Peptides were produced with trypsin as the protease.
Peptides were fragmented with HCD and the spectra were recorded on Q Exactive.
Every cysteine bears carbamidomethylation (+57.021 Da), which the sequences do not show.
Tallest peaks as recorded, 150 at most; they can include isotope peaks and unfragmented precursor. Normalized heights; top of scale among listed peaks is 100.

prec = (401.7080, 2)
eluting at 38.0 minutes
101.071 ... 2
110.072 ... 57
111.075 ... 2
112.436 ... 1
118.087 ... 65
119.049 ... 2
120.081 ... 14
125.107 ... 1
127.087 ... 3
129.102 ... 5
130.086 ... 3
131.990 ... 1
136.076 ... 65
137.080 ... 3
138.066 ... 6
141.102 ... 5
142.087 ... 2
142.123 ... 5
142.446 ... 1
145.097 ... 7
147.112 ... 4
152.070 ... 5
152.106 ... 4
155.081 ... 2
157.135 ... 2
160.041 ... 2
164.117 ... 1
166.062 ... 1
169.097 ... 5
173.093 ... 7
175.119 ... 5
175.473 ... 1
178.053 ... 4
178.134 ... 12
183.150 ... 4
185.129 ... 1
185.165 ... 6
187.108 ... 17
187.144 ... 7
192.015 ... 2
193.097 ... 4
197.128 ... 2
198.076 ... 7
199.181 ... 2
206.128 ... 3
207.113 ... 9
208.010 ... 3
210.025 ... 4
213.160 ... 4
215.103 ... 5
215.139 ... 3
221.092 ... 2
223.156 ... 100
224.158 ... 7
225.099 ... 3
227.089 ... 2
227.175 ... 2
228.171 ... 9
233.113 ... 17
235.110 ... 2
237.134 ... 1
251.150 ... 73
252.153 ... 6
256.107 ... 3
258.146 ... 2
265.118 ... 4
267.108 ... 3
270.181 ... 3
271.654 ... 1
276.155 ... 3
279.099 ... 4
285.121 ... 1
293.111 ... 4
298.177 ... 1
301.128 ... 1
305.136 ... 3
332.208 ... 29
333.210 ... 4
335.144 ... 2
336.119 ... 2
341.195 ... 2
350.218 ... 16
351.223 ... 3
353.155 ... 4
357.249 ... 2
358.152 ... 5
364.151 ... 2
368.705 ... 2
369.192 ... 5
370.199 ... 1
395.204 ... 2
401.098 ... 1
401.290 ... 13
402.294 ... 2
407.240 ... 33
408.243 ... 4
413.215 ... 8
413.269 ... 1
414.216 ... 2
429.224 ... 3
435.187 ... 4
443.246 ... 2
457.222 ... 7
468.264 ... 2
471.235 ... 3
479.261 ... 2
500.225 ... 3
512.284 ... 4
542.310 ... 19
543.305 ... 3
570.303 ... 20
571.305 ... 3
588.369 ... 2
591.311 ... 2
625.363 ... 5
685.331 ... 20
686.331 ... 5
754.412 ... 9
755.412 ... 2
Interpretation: HIVGYDV
How sure: 75%
Other contenders: HLVGYDV (20%)
Mass alone cannot separate the I and L versions.
Measured neutral mass: 801.401 Da
Matched peaks for the leading candidate:
- y1 +V, 118.087
- y2 +D, 233.113
- b2 +HI, 251.150
- b3 +V, 350.218
- b4 +G, 407.240
- b5 +Y, 570.303
- b6 +D, 685.331
- y2-H2O, 215.103
- y4-H2O, 435.187
- b3-H2O, 332.208
- a2, 223.156
- a5, 542.310
- int. IV-CO, 185.165
- int. GY-CO, 193.097
- int. IV, 213.160
- int. GY, 221.092
- int. IVG, 270.181
- int. YD, 279.099
- int. GYD, 336.119
- imm H, 110.072
- imm Y, 136.076
- imm H M+1, 111.075
- imm Y M+1, 137.080
- a2 M+1, 224.158
- b2 M+1, 252.153
- b3-H2O M+1, 333.210
- b3 M+1, 351.223
- b4 M+1, 408.243
- b5 M+1, 571.305
- b6 M+1, 686.331